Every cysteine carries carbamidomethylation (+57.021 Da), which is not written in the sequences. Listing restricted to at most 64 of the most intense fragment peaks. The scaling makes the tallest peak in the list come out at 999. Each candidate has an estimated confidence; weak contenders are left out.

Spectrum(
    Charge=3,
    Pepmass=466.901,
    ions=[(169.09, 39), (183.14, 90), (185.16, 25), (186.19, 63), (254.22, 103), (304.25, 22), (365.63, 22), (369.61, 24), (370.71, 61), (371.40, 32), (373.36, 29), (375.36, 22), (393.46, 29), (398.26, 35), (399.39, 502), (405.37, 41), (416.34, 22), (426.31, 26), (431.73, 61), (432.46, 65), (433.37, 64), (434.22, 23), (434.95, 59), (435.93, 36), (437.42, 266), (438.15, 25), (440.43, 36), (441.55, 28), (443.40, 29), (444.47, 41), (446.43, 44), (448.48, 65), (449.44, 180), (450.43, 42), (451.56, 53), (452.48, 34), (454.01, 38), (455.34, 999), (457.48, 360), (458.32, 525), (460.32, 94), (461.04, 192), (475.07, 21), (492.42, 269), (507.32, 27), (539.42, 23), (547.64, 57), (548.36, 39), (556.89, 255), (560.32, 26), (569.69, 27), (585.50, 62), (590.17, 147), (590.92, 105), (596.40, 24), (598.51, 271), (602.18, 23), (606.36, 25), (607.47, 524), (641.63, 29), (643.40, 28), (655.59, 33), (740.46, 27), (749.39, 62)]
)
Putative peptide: ANTEDKPPLEER, 99%
Modified residues: none; Elemental formula: C58H95N17O23; Calculated mass: 1397.6787 Da; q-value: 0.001; Precursor neutral mass: 1397.681 Da; Residues whose order the peaks leave open: A1-N2, D5-K6, P8-E10, E11-R12
Fragment assignments:
607.47 y10^2
598.51 y10-H2O^2
492.42 y8^2
437.42 y11-H2O^3
556.89 y9^2
461.04 precursor-H2O^3
186.19 b2
643.40 y5
740.46 y6
304.25 y2

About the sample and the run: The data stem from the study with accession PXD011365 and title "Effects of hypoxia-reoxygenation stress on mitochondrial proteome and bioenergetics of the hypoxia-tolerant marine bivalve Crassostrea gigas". The biological source of the sample is Magallana gigas. Experimental condition: material: gill mitochondria; extract: phosphoprotein-enriched mitochondrial proteins. The digesting enzyme was trypsin. Low-resolution MS/MS; allow 0.5 m/z on fragment masses.